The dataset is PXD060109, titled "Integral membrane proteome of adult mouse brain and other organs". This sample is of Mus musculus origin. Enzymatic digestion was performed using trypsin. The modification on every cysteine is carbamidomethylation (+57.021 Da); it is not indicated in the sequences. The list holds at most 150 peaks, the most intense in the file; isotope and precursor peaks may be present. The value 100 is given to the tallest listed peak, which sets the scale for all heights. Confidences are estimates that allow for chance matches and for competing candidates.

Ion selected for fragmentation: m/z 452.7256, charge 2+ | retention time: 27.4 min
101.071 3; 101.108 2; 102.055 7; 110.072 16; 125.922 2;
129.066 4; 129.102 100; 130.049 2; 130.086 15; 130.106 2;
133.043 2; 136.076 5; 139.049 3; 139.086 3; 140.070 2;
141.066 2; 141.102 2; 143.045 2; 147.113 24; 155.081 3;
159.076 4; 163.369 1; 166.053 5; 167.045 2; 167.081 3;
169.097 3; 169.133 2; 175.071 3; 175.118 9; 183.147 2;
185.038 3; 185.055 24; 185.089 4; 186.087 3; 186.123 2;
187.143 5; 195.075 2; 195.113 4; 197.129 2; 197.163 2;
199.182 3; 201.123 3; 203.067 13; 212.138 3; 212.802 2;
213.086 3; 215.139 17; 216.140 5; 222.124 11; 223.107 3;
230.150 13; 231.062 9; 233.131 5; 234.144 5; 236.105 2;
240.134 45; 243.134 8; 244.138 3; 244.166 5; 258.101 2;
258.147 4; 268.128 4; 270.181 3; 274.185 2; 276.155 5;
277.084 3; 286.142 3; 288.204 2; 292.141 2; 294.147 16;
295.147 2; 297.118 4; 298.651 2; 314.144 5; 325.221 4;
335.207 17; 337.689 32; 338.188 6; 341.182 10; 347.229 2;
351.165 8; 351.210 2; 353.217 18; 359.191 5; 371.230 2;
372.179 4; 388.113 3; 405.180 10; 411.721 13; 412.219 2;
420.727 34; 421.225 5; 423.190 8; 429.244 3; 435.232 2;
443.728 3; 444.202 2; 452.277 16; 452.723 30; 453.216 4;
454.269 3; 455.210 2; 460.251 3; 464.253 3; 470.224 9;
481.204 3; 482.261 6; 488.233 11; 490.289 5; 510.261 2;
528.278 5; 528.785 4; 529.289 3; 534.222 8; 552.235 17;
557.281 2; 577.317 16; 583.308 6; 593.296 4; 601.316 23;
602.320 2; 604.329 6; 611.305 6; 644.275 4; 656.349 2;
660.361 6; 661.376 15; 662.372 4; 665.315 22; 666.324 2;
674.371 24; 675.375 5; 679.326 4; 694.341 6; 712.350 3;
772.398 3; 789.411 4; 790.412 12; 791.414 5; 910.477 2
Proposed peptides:
- [-17.0265]-QKLEEM[+15.9949]K [confident, 99%]
Formula: C38H65N9O14S | Calculated mass: 903.4372 Da | Error: -0.6 ppm | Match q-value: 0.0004 | Protein match: Antigen peptide transporter 1 (Tap1, P21958) | Residues: 368-374 | Protein's organism: Mus musculus | Measured neutral mass: 903.437 Da | Stretches of unproven order: Q1-K2
Fragment matches: 101.071 is imm(Q), 101.108 is imm(K), 102.055 is imm(E), 129.102 is y1-H2O, 130.086 is y1-NH3, 130.106 is y1-H2O M+1, 147.113 is y1, 212.138 is a2, 222.124 is b2-H2O, 223.107 is b2-NH3, 230.150 is y2-CH4SO, 240.134 is b2, 294.147 is y2, 295.147 is y2 M+1, 325.221 is a3, 335.207 is b3-H2O, 353.217 is b3, 359.191 is y3-CH4SO, 371.230 is KLE internal, 372.179 is LEE internal, 405.180 is y3-H2O, 420.727 is precursor-CH4SO++, 421.225 is precursor-CH4SO++ M+1, 423.190 is y3, 452.723 is precursor++, 454.269 is a4, 464.253 is b4-H2O, 482.261 is b4, 488.233 is y4-CH4SO, 534.222 is y4-H2O, 552.235 is y4, 583.308 is a5, 593.296 is b5-H2O, 601.316 is y5-CH4SO, 602.320 is y5-CH4SO M+1, 611.305 is b5, 665.315 is y5, 666.324 is y5 M+1, 694.341 is b6-CH4SO